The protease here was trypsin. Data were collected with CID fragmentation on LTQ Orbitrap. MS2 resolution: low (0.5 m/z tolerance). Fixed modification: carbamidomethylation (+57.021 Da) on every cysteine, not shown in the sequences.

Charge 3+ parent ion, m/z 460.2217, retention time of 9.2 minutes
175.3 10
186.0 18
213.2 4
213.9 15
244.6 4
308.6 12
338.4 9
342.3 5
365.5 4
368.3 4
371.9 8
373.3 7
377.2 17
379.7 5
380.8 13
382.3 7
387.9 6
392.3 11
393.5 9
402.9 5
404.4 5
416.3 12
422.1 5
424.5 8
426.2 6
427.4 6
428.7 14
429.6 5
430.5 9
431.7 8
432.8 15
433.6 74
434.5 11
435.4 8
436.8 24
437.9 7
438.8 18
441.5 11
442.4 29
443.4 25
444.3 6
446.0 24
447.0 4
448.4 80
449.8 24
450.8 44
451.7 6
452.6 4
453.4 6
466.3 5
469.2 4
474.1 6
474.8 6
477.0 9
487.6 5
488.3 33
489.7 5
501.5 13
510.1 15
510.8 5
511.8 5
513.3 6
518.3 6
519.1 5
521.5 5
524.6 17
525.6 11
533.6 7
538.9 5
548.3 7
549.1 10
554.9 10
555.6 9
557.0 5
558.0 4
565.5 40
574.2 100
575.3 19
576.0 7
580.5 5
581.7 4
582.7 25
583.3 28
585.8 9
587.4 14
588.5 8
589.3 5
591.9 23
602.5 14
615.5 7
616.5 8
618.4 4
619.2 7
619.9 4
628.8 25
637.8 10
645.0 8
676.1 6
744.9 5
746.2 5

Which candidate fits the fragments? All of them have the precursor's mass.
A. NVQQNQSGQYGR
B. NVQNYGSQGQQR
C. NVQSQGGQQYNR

Selected: B, NVQNYGSQGQQR. Compare the matched b and y ions: 6 for A, 13 for B and 9 for C.

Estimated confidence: 0.99
Explained peaks:
| m/z | ion |
|---|---|
| 175.3 | y(1) |
| 186.0 | a(2) |
| 342.3 | b(3) |
| 380.8 | y(7)²⁺ |
| 488.3 | y(4) |
| 583.3 | y(10)²⁺ |
| 616.5 | y(5) |
| 619.2 | b(5) |